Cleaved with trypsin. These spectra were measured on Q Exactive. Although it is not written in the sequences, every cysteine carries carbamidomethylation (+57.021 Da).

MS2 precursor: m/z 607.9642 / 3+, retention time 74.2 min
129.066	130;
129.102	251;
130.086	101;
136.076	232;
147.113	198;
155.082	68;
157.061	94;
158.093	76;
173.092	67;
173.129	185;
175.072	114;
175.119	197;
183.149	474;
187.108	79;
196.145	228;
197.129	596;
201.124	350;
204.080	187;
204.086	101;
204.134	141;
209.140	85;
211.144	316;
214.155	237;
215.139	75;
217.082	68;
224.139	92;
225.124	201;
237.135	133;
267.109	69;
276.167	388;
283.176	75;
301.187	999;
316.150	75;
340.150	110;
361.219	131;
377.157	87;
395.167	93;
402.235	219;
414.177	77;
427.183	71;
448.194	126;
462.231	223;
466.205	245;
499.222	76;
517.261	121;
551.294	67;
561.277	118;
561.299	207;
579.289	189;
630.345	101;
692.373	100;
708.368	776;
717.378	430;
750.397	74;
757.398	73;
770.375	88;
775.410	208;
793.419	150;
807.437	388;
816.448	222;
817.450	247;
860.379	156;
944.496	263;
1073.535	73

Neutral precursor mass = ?
Neutral mass = 3 × (m/z − 1.00728) = 1820.871 Da.

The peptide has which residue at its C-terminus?
Arginine, R.

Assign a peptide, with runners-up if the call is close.
  QLDSSAFEHVFVGETR (prob. 0.99)

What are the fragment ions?
158.09: y1-NH3 | 175.12: y1 | 214.16: a2 | 224.14: b2-H2O | 225.12: b2-NH3 | 276.17: y2 | 316.15: internal LDS | 340.15: b3-NH3 | 414.18: internal FEH | 427.18: b4-NH3 | 462.23: y4 | 499.22: b9-H2O(2+) | 561.30: y5 | 708.37: y6 | 807.44: y7 | 860.38: b8-H2O | 944.50: y8 | 1073.54: y9
Likely interfering peptide: EAGHAILTPLVSLDTPGK [z=3] - 147.11: y1 | 204.13: y2 | 301.19: y3 | 395.17: b4 | 402.24: y4 | 466.21: b5 | 517.26: y5 | 579.29: b6 | 630.35: y6 | 692.37: b7 | 717.38: y7 | 793.42: b8 | 816.45: y8